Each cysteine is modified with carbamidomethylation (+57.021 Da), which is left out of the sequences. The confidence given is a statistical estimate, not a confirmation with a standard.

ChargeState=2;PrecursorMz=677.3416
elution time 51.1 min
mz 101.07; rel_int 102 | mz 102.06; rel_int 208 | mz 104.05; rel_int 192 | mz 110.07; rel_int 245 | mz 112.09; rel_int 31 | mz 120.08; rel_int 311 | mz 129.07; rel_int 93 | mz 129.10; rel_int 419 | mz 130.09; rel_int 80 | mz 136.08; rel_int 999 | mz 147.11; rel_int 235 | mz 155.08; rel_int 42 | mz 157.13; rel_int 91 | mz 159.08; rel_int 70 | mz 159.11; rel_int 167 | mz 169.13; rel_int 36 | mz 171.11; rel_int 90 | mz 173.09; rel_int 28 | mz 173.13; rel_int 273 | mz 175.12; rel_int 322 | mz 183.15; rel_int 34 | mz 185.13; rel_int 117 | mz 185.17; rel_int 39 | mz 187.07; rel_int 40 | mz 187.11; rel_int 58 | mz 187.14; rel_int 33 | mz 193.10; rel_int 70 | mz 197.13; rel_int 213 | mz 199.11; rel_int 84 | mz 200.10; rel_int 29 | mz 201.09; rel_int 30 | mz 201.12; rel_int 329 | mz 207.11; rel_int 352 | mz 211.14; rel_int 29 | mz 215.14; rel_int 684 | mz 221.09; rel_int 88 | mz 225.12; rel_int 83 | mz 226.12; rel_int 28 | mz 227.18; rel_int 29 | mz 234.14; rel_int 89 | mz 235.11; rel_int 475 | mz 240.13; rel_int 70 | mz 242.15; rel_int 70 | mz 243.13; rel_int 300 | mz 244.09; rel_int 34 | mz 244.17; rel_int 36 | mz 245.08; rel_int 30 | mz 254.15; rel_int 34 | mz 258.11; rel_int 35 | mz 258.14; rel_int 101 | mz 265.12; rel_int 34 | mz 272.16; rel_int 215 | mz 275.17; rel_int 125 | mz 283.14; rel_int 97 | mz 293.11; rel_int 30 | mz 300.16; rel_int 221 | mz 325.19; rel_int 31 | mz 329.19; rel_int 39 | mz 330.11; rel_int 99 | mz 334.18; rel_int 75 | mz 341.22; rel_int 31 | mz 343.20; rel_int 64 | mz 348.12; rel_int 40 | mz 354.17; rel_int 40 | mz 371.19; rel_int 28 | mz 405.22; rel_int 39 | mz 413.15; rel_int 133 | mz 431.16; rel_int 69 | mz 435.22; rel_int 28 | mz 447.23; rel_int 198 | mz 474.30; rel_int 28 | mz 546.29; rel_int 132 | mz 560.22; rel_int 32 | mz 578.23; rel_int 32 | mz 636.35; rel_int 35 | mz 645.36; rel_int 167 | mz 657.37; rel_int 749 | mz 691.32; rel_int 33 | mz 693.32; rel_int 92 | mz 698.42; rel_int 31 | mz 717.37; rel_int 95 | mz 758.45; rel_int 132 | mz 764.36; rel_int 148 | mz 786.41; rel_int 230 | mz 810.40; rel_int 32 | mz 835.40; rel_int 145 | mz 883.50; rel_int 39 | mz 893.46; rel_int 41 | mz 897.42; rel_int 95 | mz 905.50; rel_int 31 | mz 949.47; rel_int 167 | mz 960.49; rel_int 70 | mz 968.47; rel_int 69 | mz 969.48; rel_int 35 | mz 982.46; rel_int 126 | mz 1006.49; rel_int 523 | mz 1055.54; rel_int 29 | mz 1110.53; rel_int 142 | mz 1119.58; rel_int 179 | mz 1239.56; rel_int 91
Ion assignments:
175.12	y1+ +R
447.23	y4+ +SAN
657.37	y6+ +PL
329.19	y6++
786.41	y7+ +E
949.47	y8+ +Y
1006.49	y9+ +G
1119.58	y10+ +L
235.11	b2+ +YA
405.22	b4+ +LG
207.11	a2+
242.15	int. ALG
254.15	int. LSA-H2O
272.16	int. LSA
334.18	int. LGY
102.06	immonium E
112.09	immonium R-NH3
136.08	immonium Y
Sequence: YALGYEPLSANR
Chance of being right: 0.90
Competing matches: none in contention
Theoretical neutral mass: 1352.6725 Da | Error: -2.8 ppm | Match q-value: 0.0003 | Protein match: Radical SAM domain protein (MXAN_4600, Q1D3K5) | Position in protein: 444-455 | Protein's organism: Myxococcus xanthus | Order not shown by the fragments: Y1-A2, P7-L8, S9-N11
Likely also present: EAM[Oxidation]TFIVVGDQK (2+, m/z 677.34): y1+ 147.11, b2+ 201.09, y2+ 275.17, b3+ 348.12, y5+ 546.29, y6+ 645.36, y8+ 905.50

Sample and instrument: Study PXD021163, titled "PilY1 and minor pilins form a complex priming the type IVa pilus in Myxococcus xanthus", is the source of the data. Sample from Myxococcus xanthus DK 1622. Experimental condition: strain: DK1622 derivative. Proteolysis was carried out with trypsin. Acquisition was done on Q Exactive.